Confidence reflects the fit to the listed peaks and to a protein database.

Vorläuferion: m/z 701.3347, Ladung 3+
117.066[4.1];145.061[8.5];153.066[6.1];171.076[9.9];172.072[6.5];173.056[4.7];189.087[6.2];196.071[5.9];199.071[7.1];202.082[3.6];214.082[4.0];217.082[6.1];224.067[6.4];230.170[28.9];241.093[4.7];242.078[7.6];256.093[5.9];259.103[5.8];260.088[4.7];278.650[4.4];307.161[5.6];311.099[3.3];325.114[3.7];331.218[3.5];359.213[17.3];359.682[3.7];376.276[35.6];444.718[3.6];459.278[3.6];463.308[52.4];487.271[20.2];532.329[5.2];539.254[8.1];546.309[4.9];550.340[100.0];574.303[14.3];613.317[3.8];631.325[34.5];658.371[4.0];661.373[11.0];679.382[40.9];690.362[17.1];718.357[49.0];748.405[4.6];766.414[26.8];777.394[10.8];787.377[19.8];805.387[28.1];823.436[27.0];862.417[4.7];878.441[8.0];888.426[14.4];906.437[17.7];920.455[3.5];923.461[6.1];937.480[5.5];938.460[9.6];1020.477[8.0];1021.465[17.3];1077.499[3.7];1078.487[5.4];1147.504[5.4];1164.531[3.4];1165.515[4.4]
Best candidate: (+229.16)-EQSGSSTN(+0.98)GSNGSESSK(+229.16)
Est. probability: 70%
Alternatives: (+229.16)-EQSGSSTNGSN(+0.98)GSESSK(+229.16) (confidence 20%)
The doubt is over which residue is modified.
Taxon: Homo sapiens
Identified fragments (best match):
117.066[4.1] int(SG-CO);145.061[8.5] int(SG);153.066[6.1] unknown;171.076[9.9] int(ST-H2O);172.072[6.5] int(NG);173.056[4.7] int(N(+0.98)G);189.087[6.2] int(ST);196.071[5.9] unknown;199.071[7.1] int(TN(+0.98)-H2O);202.082[3.6] int(SN);214.082[4.0] unknown;217.082[6.1] int(TN(+0.98));224.067[6.4] unknown;230.170[28.9] cleaved tag;241.093[4.7] int(GSN-H2O);242.078[7.6] int(N(+0.98)GS-H2O);256.093[5.9] unknown;259.103[5.8] int(GSN);260.088[4.7] int(N(+0.98)GS);278.650[4.4] unknown;307.161[5.6] unknown;311.099[3.3] unknown;325.114[3.7] unknown;331.218[3.5] a1+;359.213[17.3] b1+;359.682[3.7] unknown;376.276[35.6] y1+;444.718[3.6] unknown;459.278[3.6] a2+;463.308[52.4] y2+;487.271[20.2] b2+;532.329[5.2] y3-H2O+;539.254[8.1] unknown;546.309[4.9] a3+;550.340[100.0] y3+;574.303[14.3] b3+;613.317[3.8] b4-H2O+;631.325[34.5] b4+;658.371[4.0] unknown;661.373[11.0] y4-H2O+;679.382[40.9] y4+;690.362[17.1] a5+;718.357[49.0] b5+;748.405[4.6] y5-H2O+;766.414[26.8] y5+;777.394[10.8] a6+;787.377[19.8] b6-H2O+;805.387[28.1] b6+;823.436[27.0] y6+;862.417[4.7] unknown;878.441[8.0] a7+;888.426[14.4] b7-H2O+;906.437[17.7] b7+;920.455[3.5] y7-NH3+;923.461[6.1] unknown;937.480[5.5] y7+;938.460[9.6] unknown;1020.477[8.0] unknown;1021.465[17.3] b8+;1077.499[3.7] unknown;1078.487[5.4] b9+;1147.504[5.4] b10-H2O+;1164.531[3.4] unknown;1165.515[4.4] b10+

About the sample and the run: This sample is of Homo sapiens origin. The study asks how N-glycosylation and ER quality control factors limit plasma membrane trafficking of PMP22 and its Charcot-Marie-Tooth disease variants. Myc-tagged wild type, glycosylation-deficient N41Q and unstable L16P PMP22 were expressed in HEK293 cells and co-immunoprecipitated with anti-myc beads; interacting proteins were quantified by TMT 6-plex against mock (untagged) controls. Sample details: strain: HEK293; material: cell lysate; treatment: anti-myc co-immunoprecipitation (PMP22 bait); extract: anti-myc immunoprecipitate; method: TMT 6-plex, MudPIT LC-MS/MS. Cleavage enzyme: trypsin. Ions fragmented via HCD.